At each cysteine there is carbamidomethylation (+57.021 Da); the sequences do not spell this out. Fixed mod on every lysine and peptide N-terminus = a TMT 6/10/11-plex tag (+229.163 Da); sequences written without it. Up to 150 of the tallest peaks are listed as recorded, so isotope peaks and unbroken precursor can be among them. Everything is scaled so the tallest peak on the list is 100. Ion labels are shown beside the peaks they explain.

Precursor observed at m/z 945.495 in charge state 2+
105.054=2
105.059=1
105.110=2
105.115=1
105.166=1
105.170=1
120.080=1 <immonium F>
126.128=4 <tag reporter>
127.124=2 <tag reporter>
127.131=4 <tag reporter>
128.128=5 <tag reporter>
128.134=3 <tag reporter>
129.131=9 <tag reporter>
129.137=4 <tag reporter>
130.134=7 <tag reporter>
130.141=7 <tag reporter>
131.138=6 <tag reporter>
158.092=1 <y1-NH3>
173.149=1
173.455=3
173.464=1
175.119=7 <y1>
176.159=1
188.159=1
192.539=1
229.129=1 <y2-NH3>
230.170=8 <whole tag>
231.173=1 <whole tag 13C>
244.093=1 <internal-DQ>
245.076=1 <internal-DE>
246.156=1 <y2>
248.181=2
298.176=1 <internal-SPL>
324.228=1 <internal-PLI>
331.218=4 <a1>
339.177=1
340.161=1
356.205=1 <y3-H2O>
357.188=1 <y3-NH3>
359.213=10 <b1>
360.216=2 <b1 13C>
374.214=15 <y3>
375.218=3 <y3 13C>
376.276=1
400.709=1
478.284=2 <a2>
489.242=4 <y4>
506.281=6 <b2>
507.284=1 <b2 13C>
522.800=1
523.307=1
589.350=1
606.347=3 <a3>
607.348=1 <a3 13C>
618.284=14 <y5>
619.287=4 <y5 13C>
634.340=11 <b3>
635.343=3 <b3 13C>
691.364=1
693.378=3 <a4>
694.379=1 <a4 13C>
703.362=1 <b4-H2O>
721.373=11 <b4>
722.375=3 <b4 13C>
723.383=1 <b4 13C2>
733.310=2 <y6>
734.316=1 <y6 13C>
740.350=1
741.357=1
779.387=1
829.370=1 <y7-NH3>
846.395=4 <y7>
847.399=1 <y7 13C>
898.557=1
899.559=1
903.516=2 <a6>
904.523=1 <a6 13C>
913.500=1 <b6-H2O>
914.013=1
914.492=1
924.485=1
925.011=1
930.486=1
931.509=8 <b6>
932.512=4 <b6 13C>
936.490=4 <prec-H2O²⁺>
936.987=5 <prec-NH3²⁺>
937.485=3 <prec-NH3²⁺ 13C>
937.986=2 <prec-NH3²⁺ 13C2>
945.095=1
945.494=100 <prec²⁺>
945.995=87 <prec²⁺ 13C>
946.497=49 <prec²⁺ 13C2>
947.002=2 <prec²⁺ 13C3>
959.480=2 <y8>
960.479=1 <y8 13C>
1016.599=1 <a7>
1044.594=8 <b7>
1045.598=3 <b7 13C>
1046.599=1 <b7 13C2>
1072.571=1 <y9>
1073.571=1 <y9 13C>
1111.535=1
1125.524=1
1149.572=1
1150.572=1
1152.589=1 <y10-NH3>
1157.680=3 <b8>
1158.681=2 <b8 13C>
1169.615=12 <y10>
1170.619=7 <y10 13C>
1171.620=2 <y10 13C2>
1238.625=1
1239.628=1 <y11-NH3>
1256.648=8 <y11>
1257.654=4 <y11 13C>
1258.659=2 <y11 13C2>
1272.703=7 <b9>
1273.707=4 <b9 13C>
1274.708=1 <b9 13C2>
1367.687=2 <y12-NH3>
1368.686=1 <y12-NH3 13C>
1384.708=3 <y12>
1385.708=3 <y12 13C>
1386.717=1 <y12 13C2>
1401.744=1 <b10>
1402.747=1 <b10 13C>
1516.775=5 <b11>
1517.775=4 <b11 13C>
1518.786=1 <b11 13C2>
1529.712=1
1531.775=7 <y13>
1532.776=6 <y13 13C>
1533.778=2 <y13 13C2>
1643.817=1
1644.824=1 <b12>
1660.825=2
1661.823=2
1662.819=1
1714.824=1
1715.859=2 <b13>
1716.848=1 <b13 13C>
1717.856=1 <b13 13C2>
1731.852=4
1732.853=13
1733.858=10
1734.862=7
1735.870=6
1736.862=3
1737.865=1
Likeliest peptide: EFQSPLILDEDQAR (99%)
Elemental formula: C80[13C]4H133N20[15N]O28
Share of listed intensity explained: 87%
Backbone bonds with an ion: 13 of 13
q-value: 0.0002
Species: Homo sapiens

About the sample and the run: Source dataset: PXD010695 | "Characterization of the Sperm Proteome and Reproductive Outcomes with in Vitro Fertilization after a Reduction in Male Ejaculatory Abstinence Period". Taxonomy: Homo sapiens. Conditions of this sample: material: sperm from semen; clinical group: normal. Protein digestion was performed with trypsin. Spectra from Orbitrap Fusion, fragmentation method HCD.